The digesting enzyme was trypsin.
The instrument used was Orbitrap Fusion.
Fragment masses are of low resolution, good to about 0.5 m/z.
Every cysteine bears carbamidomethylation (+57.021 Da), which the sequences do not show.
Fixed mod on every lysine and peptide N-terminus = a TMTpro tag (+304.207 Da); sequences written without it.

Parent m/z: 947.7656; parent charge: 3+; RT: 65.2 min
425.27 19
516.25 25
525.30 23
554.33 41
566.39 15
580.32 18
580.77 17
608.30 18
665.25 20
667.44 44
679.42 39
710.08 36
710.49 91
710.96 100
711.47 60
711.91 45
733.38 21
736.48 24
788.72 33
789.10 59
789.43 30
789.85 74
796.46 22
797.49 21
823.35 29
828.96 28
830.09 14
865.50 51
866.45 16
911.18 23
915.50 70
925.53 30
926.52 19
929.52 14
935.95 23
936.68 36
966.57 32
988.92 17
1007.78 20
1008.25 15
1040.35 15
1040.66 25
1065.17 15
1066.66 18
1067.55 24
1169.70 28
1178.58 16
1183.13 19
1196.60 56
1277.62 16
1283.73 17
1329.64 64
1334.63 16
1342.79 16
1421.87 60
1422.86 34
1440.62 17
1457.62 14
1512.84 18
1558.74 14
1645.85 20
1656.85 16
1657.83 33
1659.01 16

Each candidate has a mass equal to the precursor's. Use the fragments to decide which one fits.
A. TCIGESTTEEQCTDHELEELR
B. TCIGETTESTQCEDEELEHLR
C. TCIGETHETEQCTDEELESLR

Candidate B. How many b and y ions does each candidate match? 11 for A, 24 for B and 10 for C.

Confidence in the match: 99%
Fragment annotation:
y3: 425.27
y4: 554.33
y5: 667.44
y6: 796.46
y7: 925.53
y8: 1040.66
y9: 1169.70
y10: 1329.64
y10²⁺: 665.25
y11: 1457.62
y12: 1558.74
y13: 1645.85
y13²⁺: 823.35
y16²⁺: 988.92
b2: 566.39
b3: 679.42
b4: 736.48
b5: 865.50
b6: 966.57
b7: 1067.55
b8: 1196.60
b9: 1283.73
b11: 1512.84
b19²⁺: 1277.62
y11-NH3: 1440.62
y15-H2O²⁺: 929.52
b8-H2O: 1178.58
b5 isotope: 866.45
y7 isotope: 926.52